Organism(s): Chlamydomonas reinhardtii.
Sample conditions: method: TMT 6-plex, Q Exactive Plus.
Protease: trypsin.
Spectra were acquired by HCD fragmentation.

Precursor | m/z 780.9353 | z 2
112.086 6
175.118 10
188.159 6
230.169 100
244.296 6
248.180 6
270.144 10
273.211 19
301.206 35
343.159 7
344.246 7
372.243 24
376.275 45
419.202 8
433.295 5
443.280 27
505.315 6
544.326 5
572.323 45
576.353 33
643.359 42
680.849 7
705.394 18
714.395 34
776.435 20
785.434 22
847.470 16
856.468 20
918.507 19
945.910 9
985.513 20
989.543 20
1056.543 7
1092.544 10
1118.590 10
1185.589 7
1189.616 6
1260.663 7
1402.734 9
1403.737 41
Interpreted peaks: 230.17 intact tag | 273.21 a1 | 301.21 b1 | 343.16 internal AAEA | 344.25 a2 | 372.24 b2 | 376.28 y1 | 443.28 b3 | 505.32 y2 | 544.33 a4 | 572.32 b4 | 576.35 y3 | 643.36 b5 | 705.39 y4 | 714.40 b6 | 776.44 y5 | 785.43 b7 | 847.47 y6 | 856.47 b8 | 918.51 y7 | 985.51 b9 | 989.54 y8 | 1056.54 b10 | 1118.59 y9 | 1185.59 b11 | 1189.62 y10 | 1260.66 y11
Possible sequences: {"(+229.16)-AAAEAAAAEAEK(+229.16)": "very high, 99%"}
PTMs: a TMT 6/10/11-plex tag on the N-terminus and a TMT 6/10/11-plex tag on K12 | Calculated mass: 1559.8561 Da | Mass error: -0.0 ppm | Species: Chlamydomonas reinhardtii | Precursor neutral mass: 1559.856 Da